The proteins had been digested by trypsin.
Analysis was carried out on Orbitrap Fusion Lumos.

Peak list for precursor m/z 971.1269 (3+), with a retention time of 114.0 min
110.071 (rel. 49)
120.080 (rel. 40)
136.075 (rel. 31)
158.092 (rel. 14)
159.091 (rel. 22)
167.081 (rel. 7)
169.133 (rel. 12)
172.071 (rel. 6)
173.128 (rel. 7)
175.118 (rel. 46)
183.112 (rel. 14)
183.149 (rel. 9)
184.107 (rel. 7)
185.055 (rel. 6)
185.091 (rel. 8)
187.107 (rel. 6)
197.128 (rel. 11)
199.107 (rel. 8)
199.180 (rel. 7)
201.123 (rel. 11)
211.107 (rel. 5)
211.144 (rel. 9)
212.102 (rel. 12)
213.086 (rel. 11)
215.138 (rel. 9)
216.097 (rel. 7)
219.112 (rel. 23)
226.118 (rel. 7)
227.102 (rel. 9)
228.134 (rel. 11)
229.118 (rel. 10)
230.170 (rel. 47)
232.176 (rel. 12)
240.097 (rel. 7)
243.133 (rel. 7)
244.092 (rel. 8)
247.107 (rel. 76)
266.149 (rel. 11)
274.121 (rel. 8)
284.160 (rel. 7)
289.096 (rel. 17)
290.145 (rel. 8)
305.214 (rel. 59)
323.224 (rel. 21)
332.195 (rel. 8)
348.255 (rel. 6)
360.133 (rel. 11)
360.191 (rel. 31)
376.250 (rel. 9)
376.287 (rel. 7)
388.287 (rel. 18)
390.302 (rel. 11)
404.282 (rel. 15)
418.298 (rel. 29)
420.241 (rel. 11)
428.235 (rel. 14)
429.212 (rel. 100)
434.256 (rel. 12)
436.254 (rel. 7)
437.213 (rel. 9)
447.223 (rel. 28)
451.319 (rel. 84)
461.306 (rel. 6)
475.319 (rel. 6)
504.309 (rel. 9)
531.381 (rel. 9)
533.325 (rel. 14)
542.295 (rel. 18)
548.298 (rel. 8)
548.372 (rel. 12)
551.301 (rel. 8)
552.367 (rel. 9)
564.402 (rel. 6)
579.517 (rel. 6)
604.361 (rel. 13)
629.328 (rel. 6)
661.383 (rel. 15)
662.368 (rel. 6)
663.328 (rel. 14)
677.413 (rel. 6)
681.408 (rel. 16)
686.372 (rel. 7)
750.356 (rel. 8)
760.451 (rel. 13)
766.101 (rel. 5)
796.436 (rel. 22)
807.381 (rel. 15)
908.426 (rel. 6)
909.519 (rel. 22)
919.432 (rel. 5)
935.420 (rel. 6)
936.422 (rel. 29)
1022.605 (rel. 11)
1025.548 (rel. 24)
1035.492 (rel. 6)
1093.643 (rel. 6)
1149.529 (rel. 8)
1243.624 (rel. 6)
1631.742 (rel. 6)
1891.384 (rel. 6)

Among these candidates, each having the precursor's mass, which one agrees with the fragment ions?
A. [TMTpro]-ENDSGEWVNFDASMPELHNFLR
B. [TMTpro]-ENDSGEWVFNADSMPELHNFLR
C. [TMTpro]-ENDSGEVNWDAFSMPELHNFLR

C
How many b and y ions match? 10 for A, 10 for B and 12 for C.

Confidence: 99%
Ion assignments: {"175.118": "y(1)", "686.372": "y(5)", "1025.548": "y(8)", "1243.624": "y(10)", "434.256": "b(1)", "548.298": "b(2)", "663.328": "b(3)", "750.356": "b(4)", "807.381": "b(5)", "936.422": "b(6)", "1035.492": "b(7)", "1149.529": "b(8)", "158.092": "y(1)-NH3", "908.426": "a(6)", "110.071": "Imm-H", "120.080": "Imm-F", "159.091": "Imm-W", "305.214": "cleaved tag"}